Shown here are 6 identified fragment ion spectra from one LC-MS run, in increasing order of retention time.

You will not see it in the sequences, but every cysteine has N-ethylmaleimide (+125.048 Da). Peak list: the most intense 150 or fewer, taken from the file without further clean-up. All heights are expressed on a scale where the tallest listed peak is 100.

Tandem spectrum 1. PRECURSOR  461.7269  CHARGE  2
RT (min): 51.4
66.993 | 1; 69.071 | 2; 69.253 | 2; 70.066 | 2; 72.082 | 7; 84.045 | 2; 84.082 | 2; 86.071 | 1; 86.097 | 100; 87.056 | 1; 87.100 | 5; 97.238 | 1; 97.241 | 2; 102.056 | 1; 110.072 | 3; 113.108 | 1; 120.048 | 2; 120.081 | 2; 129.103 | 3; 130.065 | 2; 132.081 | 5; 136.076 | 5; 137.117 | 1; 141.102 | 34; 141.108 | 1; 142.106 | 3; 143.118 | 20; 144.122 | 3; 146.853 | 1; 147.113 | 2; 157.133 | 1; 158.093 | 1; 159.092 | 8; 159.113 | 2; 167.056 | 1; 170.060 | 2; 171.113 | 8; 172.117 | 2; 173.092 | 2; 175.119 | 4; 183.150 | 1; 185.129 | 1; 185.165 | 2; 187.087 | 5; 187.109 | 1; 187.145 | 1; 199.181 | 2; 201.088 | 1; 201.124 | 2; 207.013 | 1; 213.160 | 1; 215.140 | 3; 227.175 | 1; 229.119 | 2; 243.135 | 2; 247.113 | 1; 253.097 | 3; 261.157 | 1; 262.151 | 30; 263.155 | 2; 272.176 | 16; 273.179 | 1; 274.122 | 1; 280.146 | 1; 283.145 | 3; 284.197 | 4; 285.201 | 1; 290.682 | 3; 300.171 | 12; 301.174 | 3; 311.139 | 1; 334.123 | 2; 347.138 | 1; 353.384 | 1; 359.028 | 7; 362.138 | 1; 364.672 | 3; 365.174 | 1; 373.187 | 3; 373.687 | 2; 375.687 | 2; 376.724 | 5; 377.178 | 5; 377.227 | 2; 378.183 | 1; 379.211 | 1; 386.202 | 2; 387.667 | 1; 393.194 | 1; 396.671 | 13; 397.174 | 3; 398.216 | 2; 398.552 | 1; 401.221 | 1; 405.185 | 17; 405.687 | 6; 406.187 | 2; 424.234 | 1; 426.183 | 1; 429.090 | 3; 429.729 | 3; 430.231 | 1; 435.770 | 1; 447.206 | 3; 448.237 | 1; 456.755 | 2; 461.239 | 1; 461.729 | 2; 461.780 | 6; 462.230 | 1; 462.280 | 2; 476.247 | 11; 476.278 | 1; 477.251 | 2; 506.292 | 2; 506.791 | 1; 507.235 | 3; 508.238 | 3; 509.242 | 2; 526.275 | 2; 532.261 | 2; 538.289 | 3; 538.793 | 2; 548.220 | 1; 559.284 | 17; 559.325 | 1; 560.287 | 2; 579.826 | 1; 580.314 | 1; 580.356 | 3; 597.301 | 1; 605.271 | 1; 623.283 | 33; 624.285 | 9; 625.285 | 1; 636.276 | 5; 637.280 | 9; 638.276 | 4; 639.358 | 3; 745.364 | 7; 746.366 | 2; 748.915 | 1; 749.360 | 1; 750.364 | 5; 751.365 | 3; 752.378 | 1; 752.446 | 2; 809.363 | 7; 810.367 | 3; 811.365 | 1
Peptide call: IWM(ox)VDSR
Confidence in the match: 99%
Not ruled out: none
Calculated monoisotopic mass: 921.4378 Da | Share of listed intensity explained: 56% | Bond coverage: 6 of 6 | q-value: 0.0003
Assignments: y1 at 175.119; y2 at 262.151; y3 at 377.178; y4 at 476.247; y5 at 623.283; y6 at 809.363; y6^2 at 405.185; b2 at 300.171; b3 at 447.206; y1-NH3 at 158.093; y5-CH4SO at 559.284; y5-H2O at 605.271; y6-CH4SO at 745.364; y6-CH4SO^2 at 373.187; y6-NH3^2 at 396.671; b5-CH4SO at 597.301; a2 at 272.176; parent-CH4SO^2 at 429.729; parent^2 at 461.729; internal-M(ox)V at 247.113; internal-WM(ox) at 334.123; internal-M(ox)VD at 362.138; internal-WM(ox)VD at 548.220; imm V at 72.082; imm L/I at 86.097; imm W at 159.092; imm L/I 13C at 87.100; y2 13C at 263.155; a2 13C at 273.179; b2 13C at 301.174; y6-CH4SO^2 13C at 373.687; y3 13C at 378.183; y6-NH3^2 13C at 397.174; y6^2 13C at 405.687; y6^2 13C2 at 406.187; parent-CH4SO^2 13C at 430.231; parent^2 13C at 462.230; y4 13C at 477.251; y5-CH4SO 13C at 560.287; y5 13C at 624.285; y5 13C2 at 625.285; y6-CH4SO 13C at 746.366; y6 13C at 810.367; y6 13C2 at 811.365
Further peaks fit a co-eluting peptide: GLIENMSR, 2+, precursor 460.24. Ions: b2 at 171.113; b3 at 284.197; y3 at 393.194; y4 at 507.235; y5 at 636.276; y6 at 749.360

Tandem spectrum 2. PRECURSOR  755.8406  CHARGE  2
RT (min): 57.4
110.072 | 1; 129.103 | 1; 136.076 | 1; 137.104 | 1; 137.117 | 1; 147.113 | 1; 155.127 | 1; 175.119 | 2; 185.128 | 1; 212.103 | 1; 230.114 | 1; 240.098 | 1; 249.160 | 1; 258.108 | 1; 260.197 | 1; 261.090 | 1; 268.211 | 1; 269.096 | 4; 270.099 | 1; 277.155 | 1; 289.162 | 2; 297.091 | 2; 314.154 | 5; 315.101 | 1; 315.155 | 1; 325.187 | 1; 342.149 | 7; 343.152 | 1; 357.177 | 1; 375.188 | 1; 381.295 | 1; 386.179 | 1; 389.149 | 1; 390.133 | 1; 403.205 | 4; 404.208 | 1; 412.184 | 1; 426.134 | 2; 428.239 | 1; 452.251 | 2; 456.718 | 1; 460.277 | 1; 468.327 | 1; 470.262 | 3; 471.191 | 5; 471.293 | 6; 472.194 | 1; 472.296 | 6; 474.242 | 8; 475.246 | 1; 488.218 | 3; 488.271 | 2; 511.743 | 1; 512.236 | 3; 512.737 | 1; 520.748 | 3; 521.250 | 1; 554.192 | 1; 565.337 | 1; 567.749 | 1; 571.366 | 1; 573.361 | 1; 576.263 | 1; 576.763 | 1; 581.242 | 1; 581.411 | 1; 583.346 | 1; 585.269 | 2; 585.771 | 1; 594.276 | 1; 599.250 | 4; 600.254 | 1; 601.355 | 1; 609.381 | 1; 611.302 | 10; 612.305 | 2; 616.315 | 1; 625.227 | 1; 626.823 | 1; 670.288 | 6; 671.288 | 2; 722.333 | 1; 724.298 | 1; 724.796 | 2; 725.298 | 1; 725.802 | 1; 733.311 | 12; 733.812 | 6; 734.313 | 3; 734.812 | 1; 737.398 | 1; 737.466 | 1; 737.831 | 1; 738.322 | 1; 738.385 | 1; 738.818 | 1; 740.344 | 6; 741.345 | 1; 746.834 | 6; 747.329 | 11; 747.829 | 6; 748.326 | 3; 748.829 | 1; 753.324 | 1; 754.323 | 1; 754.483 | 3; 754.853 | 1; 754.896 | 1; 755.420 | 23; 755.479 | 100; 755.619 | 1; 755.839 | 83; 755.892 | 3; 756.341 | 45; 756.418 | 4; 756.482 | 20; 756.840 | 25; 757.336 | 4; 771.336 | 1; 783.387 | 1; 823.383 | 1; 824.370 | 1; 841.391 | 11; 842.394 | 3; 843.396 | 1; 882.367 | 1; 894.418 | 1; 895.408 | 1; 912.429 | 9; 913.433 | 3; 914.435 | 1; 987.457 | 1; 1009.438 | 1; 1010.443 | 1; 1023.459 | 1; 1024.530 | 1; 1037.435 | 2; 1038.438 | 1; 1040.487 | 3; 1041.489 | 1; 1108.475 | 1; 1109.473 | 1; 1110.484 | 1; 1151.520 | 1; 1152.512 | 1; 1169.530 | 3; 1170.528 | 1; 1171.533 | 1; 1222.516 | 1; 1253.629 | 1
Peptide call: CIEQATEHANNR
Confidence in the match: 99%
Not ruled out: none
Calculated monoisotopic mass: 1509.6630 Da | Share of listed intensity explained: 56% | Bond coverage: 10 of 11 | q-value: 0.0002
Assignments: y1 at 175.119; y2 at 289.162; y3 at 403.205; y4 at 474.242; y5 at 611.302; y6 at 740.344; y7 at 841.391; y8 at 912.429; y8^2 at 456.718; y9 at 1040.487; y9^2 at 520.748; y10 at 1169.530; y10^2 at 585.269; b2 at 342.149; b3 at 471.191; b4 at 599.250; b5 at 670.288; b6 at 771.336; b8 at 1037.435; b9 at 1108.475; b10 at 1222.516; y3-NH3 at 386.179; y5-NH3 at 594.276; y6-H2O at 722.333; y7-H2O at 823.383; y7-NH3 at 824.370; y8-H2O at 894.418; y8-NH3 at 895.408; y9-NH3 at 1023.459; y9-H2O^2 at 511.743; y9-NH3^2 at 512.236; y10-H2O at 1151.520; y10-NH3 at 1152.512; y10-H2O^2 at 576.263; b4-H2O at 581.242; b6-H2O at 753.324; b7-H2O at 882.367; a2 at 314.154; a8 at 1009.438; parent-H2O^2 at 746.834; parent-NH3^2 at 747.329; parent^2 at 755.839; internal-EQ-CO at 230.114; internal-EQ-H2O at 240.098; internal-EQ at 258.108; imm H at 110.072; a2 13C at 315.155; b2 13C at 343.152; y3 13C at 404.208; b3 13C at 472.194; y4 13C at 475.246; y9-NH3^2 13C at 512.737; y9^2 13C at 521.250; y10-H2O^2 13C at 576.763; y10^2 13C at 585.771; b4 13C at 600.254; y5 13C at 612.305; b5 13C at 671.288; y6 13C at 741.345; parent-NH3^2 13C at 747.829; parent-NH3^2 13C2 at 748.326; parent-NH3^2 13C3 at 748.829; b6-H2O 13C at 754.323; parent^2 13C at 756.341; parent^2 13C2 at 756.840; parent^2 13C3 at 757.336; y7 13C at 842.394; y7 13C2 at 843.396; y8 13C at 913.433; y8 13C2 at 914.435; a8 13C at 1010.443; b8 13C at 1038.438; y9 13C at 1041.489; b9 13C at 1109.473; b9 13C2 at 1110.484; y10 13C at 1170.528; y10 13C2 at 1171.533

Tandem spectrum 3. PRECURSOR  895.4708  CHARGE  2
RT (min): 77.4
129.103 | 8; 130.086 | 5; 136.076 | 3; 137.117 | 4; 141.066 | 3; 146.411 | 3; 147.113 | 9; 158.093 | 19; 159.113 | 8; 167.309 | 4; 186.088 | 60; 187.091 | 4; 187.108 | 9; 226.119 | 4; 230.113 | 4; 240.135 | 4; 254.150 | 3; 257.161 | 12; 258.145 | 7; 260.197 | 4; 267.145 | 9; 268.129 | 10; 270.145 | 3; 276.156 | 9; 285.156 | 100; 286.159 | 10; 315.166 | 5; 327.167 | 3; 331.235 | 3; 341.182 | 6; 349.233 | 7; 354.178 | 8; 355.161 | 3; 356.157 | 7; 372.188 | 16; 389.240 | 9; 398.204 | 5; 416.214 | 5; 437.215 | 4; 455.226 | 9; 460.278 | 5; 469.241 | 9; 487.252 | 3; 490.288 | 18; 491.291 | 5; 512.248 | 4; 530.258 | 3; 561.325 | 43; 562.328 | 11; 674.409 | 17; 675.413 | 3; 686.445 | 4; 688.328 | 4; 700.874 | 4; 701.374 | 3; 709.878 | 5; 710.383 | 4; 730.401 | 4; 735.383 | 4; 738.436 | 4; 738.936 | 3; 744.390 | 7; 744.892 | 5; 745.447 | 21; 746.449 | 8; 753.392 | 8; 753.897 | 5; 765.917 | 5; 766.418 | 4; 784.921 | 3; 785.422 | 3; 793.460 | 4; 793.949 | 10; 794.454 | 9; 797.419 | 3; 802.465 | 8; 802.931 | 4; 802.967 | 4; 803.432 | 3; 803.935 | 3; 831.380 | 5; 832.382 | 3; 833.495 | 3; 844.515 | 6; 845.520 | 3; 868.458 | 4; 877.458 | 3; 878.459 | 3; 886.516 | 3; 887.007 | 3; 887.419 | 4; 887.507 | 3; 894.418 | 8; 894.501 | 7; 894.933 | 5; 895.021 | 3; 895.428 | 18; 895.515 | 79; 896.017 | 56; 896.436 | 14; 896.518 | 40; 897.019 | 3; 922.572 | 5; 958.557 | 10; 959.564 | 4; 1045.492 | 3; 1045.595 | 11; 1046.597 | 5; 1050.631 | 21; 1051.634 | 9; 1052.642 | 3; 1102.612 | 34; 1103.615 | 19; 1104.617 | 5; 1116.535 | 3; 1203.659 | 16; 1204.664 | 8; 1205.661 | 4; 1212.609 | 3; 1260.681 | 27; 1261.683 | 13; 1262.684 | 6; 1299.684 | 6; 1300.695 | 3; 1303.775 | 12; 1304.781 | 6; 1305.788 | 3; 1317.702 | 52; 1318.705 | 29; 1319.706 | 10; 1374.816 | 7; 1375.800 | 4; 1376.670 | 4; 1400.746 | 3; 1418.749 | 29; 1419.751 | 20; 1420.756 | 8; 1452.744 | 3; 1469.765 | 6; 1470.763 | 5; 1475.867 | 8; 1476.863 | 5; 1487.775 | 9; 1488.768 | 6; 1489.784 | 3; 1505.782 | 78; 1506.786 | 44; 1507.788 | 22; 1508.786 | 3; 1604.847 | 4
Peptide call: NAVSTGGTGSNVAIATLEK
Confidence in the match: 99%
Not ruled out: none
Calculated monoisotopic mass: 1788.9218 Da | Share of listed intensity explained: 65% | Bond coverage: 17 of 18 | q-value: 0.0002
Assignments: y1 at 147.113; y2 at 276.156; y3 at 389.240; y4 at 490.288; y5 at 561.325; y6 at 674.409; y7 at 745.447; y8 at 844.515; y9 at 958.557; y10 at 1045.595; y11 at 1102.612; y12 at 1203.659; y13 at 1260.681; y14 at 1317.702; y15 at 1418.749; y15^2 at 709.878; y16 at 1505.782; y16^2 at 753.392; y17 at 1604.847; y17^2 at 802.931; b2 at 186.088; b3 at 285.156; b4 at 372.188; b6 at 530.258; b8 at 688.328; b12 at 1045.492; b13 at 1116.535; y1-H2O at 129.103; y1-NH3 at 130.086; y2-H2O at 258.145; y14-H2O at 1299.684; y15-H2O at 1400.746; y15-H2O^2 at 700.874; y16-H2O at 1487.775; y16-H2O^2 at 744.390; b3-H2O at 267.145; b3-NH3 at 268.129; b4-H2O at 354.178; b4-NH3 at 355.161; b5-H2O at 455.226; b6-H2O at 512.248; a2 at 158.093; a3 at 257.161; internal-VS-CO at 159.113; internal-VS at 187.108; b2 13C at 187.091; b3 13C at 286.159; y4 13C at 491.291; y5 13C at 562.328; y6 13C at 675.413; y15-H2O^2 13C at 701.374; y15^2 13C at 710.383; y16-H2O^2 13C at 744.892; y7 13C at 746.449; y16^2 13C at 753.897; y17^2 13C at 803.432; y17^2 13C2 at 803.935; y8 13C at 845.520; y9 13C at 959.564; y10 13C at 1046.597; y11 13C at 1103.615; y11 13C2 at 1104.617; y12 13C at 1204.664; y12 13C2 at 1205.661; y13 13C at 1261.683; y13 13C2 at 1262.684; y14-H2O 13C at 1300.695; y14 13C at 1318.705; y14 13C2 at 1319.706; y15 13C at 1419.751; y15 13C2 at 1420.756; y16-H2O 13C at 1488.768; y16-H2O 13C2 at 1489.784; y16 13C at 1506.786; y16 13C2 at 1507.788; y16 13C3 at 1508.786

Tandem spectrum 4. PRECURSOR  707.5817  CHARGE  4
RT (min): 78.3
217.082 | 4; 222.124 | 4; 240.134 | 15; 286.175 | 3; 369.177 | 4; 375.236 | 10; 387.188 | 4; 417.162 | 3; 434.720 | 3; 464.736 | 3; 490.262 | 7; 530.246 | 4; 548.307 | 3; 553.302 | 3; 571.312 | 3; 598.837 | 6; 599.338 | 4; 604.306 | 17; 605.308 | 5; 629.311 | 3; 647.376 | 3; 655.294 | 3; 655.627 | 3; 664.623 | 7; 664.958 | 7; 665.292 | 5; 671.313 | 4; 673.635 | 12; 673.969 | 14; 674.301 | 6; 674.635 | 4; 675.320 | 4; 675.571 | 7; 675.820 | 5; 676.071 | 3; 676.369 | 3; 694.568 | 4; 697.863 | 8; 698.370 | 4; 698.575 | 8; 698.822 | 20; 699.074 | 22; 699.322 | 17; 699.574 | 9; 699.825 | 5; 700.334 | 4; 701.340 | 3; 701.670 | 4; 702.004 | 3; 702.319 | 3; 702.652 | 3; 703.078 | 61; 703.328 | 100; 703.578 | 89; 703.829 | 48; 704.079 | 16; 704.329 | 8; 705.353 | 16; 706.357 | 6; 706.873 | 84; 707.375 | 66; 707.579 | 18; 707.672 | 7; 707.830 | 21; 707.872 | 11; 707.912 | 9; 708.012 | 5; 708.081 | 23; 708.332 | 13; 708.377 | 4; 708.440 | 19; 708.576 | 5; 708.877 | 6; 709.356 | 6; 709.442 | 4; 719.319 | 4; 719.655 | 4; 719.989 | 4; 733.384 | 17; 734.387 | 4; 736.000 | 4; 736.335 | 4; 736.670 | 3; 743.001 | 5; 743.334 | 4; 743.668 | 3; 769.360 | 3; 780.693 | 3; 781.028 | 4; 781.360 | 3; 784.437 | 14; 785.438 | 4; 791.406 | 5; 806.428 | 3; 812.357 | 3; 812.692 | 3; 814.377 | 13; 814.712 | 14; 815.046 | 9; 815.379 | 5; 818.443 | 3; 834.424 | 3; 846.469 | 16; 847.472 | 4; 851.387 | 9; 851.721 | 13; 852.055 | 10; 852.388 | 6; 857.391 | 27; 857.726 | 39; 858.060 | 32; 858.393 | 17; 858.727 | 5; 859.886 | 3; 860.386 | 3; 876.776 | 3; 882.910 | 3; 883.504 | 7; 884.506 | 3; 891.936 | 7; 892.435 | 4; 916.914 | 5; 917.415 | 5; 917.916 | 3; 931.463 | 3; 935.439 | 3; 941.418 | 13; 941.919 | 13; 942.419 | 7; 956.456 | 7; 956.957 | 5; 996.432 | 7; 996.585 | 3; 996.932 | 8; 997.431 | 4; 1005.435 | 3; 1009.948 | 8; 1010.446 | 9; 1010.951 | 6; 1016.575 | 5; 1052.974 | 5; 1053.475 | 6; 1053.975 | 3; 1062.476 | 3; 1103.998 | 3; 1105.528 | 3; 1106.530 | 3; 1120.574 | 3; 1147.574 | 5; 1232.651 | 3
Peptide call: EKETLAHHYEREEECLTNDLSR
Confidence in the match: 99%
Not ruled out: none
Calculated monoisotopic mass: 2826.2879 Da | Share of listed intensity explained: 54% | Bond coverage: 14 of 21 | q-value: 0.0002
Assignments: y3 at 375.236; y4 at 490.262; y5 at 604.306; y6 at 705.353; y7 at 818.443; y13^2 at 859.886; y14^2 at 941.418; y15^2 at 1009.948; y15^3 at 673.635; y16^3 at 719.319; y17^3 at 743.001; y18^3 at 780.693; y19^3 at 814.377; y20^3 at 857.391; y21^4 at 675.320; b3 at 387.188; b15^2 at 1005.435; b2-H2O at 240.134; b3-H2O at 369.177; b7-H2O at 791.406; b8-H2O^2 at 464.736; b15-H2O^2 at 996.432; b16-H2O^2 at 1052.974; parent-H2O^4 at 703.078; parent-NH3^4 at 703.328; parent^4 at 707.579; internal-TLA at 286.175; y5 13C at 605.308; y15^3 13C at 673.969; y15^3 13C2 at 674.301; y15^3 13C3 at 674.635; y21^4 13C at 675.571; y21^4 13C2 at 675.820; y21^4 13C3 at 676.071; parent-NH3^4 13C at 703.578; parent-NH3^4 13C2 at 703.829; parent-NH3^4 13C3 at 704.079; y6 13C at 706.357; parent^4 13C at 707.830; y16^3 13C at 719.655; y16^3 13C2 at 719.989; y17^3 13C at 743.334; y17^3 13C2 at 743.668; y18^3 13C at 781.028; y18^3 13C2 at 781.360; y19^3 13C at 814.712; y19^3 13C2 at 815.046; y19^3 13C3 at 815.379; y20^3 13C at 857.726; y20^3 13C2 at 858.060; y20^3 13C3 at 858.393; y13^2 13C at 860.386; y14^2 13C at 941.919; y14^2 13C2 at 942.419; b15-H2O^2 13C at 996.932; b15-H2O^2 13C2 at 997.431; y15^2 13C at 1010.446; y15^2 13C2 at 1010.951; b16-H2O^2 13C at 1053.475; b16-H2O^2 13C2 at 1053.975

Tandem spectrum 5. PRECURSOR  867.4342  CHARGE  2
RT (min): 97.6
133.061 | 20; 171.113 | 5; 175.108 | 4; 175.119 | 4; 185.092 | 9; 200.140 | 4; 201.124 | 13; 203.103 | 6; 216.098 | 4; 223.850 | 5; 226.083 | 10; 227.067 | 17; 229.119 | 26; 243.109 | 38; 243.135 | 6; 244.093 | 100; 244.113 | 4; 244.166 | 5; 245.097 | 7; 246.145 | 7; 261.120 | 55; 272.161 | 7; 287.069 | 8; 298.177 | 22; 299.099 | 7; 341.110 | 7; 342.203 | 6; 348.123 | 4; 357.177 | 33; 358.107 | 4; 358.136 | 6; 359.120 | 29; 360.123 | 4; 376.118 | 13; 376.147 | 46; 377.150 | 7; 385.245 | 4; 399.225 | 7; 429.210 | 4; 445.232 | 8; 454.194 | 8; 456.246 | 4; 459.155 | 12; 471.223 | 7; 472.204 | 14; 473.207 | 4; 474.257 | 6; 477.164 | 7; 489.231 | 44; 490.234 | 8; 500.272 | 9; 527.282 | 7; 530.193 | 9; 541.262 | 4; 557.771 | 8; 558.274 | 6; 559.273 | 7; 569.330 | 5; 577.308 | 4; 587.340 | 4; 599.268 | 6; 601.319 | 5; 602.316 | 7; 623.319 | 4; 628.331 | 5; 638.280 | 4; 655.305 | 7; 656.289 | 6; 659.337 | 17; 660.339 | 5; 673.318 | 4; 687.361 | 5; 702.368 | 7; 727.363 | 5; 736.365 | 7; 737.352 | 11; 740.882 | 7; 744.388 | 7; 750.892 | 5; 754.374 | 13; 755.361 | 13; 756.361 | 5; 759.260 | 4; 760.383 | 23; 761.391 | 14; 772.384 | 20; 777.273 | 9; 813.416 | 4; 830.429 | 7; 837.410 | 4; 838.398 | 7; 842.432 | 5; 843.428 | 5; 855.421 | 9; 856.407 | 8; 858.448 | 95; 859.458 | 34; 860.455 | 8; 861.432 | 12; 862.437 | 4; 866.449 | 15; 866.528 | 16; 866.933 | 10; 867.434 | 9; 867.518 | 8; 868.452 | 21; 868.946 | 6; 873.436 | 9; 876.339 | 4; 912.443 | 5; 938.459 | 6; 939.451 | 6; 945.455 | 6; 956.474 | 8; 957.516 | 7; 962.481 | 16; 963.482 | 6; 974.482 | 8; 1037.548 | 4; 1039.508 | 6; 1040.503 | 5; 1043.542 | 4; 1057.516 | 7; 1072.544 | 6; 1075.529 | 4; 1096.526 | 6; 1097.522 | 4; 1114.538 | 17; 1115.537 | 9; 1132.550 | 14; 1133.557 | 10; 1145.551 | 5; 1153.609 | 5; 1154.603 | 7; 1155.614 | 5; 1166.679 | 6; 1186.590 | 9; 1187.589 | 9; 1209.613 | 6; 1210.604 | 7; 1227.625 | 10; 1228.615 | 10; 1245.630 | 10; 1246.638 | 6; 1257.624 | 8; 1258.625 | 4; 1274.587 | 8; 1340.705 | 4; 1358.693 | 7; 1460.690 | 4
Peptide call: TTLENGGVTTTGILDQN
Confidence in the match: 99%
Not ruled out: none
Calculated monoisotopic mass: 1732.8479 Da | Share of listed intensity explained: 58% | Bond coverage: 13 of 16 | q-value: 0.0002
Assignments: y1 at 133.061; y2 at 261.120; y3 at 376.147; y4 at 489.231; y5 at 602.316; y6 at 659.337; y7 at 760.383; y8 at 861.432; y9 at 962.481; b2 at 203.103; b4 at 445.232; b5 at 559.273; b7 at 673.318; b8 at 772.384; b9 at 873.436; b10 at 974.482; b11 at 1075.529; b12 at 1132.550; b13 at 1245.630; y2-H2O at 243.109; y2-NH3 at 244.093; y3-H2O at 358.136; y3-NH3 at 359.120; y4-H2O at 471.223; y4-NH3 at 472.204; y9-NH3 at 945.455; y10-H2O at 1043.542; b2-H2O at 185.092; b3-H2O at 298.177; b5-H2O at 541.262; b6-NH3 at 599.268; b7-H2O at 655.305; b7-NH3 at 656.289; b8-H2O at 754.374; b8-NH3 at 755.361; b9-H2O at 855.421; b9-NH3 at 856.407; b10-H2O at 956.474; b11-H2O at 1057.516; b12-H2O at 1114.538; b13-H2O at 1227.625; b13-NH3 at 1228.615; b14-H2O at 1340.705; a2 at 175.108; a8 at 744.388; parent^2 at 867.434; internal-GI at 171.113; internal-VT at 201.124; internal-LD at 229.119; internal-LE at 243.135; internal-TGI at 272.161; internal-ILD at 342.203; internal-LEN at 357.177; internal-TGIL at 385.245; internal-GILD at 399.225; y2-H2O 13C at 244.113; y2-NH3 13C at 245.097; y3-NH3 13C at 360.123; y3 13C at 377.150; y4-NH3 13C at 473.207; y4 13C at 490.234; y6 13C at 660.339; b8-NH3 13C at 756.361; y7 13C at 761.391; y8 13C at 862.437; y9 13C at 963.482; b12-H2O 13C at 1115.537; b12 13C at 1133.557; b13 13C at 1246.638

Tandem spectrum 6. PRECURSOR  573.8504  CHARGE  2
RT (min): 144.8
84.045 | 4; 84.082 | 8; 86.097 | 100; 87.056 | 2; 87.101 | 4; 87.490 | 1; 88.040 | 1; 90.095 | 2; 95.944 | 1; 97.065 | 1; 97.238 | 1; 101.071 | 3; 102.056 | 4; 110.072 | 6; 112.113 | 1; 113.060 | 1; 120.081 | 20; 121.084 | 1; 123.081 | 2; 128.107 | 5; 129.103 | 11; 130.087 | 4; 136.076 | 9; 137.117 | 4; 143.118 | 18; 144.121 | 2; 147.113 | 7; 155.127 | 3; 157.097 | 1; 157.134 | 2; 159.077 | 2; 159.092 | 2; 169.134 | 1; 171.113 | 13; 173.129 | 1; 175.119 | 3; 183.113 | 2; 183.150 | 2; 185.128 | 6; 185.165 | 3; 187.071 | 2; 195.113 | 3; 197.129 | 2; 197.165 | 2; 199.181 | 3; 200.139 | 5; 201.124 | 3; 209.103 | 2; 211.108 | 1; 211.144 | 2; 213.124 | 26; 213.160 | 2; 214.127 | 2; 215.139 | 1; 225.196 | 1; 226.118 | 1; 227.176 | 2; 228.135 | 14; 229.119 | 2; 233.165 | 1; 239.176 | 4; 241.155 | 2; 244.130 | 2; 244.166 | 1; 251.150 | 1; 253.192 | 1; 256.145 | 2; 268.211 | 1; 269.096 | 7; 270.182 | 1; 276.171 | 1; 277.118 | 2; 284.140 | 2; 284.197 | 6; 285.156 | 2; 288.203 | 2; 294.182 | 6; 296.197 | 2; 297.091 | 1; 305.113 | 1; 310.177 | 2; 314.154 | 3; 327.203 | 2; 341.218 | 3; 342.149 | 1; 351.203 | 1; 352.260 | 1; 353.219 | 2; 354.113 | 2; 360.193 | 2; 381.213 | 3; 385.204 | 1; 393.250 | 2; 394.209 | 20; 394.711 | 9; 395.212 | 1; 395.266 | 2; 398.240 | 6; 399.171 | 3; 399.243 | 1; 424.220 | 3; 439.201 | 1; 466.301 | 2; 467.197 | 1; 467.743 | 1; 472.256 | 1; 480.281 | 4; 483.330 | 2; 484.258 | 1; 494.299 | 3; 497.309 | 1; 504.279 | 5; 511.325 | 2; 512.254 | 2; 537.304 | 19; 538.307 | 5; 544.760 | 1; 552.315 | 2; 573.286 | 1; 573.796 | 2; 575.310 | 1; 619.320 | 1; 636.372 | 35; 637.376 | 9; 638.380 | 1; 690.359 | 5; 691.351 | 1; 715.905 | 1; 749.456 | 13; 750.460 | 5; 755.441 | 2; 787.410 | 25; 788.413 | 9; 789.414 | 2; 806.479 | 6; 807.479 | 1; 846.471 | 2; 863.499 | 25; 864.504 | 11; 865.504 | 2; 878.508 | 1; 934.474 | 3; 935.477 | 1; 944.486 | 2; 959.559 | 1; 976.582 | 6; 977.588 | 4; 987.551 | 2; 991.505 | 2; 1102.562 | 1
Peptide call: GLINIVGSVFK
Confidence in the match: 99%
Not ruled out: none
Calculated monoisotopic mass: 1145.6808 Da | Share of listed intensity explained: 58% | Bond coverage: 9 of 10 | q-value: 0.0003
Assignments: y1 at 147.113; y2 at 294.182; y3 at 393.250; y4 at 480.281; y5 at 537.304; y6 at 636.372; y7 at 749.456; y8 at 863.499; y9 at 976.582; b2 at 171.113; b3 at 284.197; b4 at 398.240; b5 at 511.325; y1-H2O at 129.103; y1-NH3 at 130.087; y2-H2O at 276.171; y6-NH3^2 at 310.177; y8-NH3 at 846.471; y9-NH3 at 959.559; b4-NH3 at 381.213; b5-NH3 at 494.299; a2 at 143.118; a5 at 483.330; internal-VG at 157.097; internal-IV-CO at 185.165; internal-LI-CO at 199.181; internal-IN-CO at 200.139; internal-IV at 213.160; internal-VGS-H2O at 226.118; internal-LI at 227.176; internal-IN at 228.135; internal-VGS at 244.130; internal-IVG at 270.182; internal-NIV at 327.203; internal-LIN at 341.218; imm K-NH3 at 84.082; imm L/I at 86.097; imm N at 87.056; imm F at 120.081; imm L/I 13C at 87.101; imm F 13C at 121.084; a2 13C at 144.121; b4 13C at 399.243; y5 13C at 538.307; y6 13C at 637.376; y6 13C2 at 638.380; y7 13C at 750.460; y8 13C at 864.504; y8 13C2 at 865.504; y9 13C at 977.588
Further peaks fit a co-eluting peptide: CLGIVINYK, 2+, precursor 574.31. Ions: b2 at 342.149; b3 at 399.171; y3 at 424.220; b4 at 512.254; y7 at 806.479

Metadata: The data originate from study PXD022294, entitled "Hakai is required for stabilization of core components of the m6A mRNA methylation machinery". The sample material stems from Drosophila melanogaster. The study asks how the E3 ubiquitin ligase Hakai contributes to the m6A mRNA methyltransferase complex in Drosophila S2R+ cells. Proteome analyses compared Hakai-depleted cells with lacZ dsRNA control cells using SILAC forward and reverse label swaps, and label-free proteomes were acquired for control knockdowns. Recorded for this sample: strain: S2R+; material: cells; silac mix: Hakai knockdown (heavy) vs lacZ control knockdown (light), forward. Peptides were generated by digestion with trypsin. MS/MS on Q Exactive Plus, fragmentation by HCD.